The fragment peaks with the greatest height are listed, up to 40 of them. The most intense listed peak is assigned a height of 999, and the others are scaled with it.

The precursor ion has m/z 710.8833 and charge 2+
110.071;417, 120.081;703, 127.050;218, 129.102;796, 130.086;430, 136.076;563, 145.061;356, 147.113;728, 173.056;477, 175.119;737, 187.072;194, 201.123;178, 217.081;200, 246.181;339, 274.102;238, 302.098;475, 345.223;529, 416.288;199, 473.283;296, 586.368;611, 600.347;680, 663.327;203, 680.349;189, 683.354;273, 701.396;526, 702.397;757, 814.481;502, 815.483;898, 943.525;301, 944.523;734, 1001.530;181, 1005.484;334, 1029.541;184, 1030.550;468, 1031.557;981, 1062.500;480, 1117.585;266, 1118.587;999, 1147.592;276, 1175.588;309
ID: unassigned

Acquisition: The sample was taken from Homo sapiens. The sample: extract: 3-10 kDa ultrafiltration fraction. Proteins were proteolysed with trypsin. The measurements used Orbitrap Fusion Lumos as the mass spectrometer and HCD for fragmentation.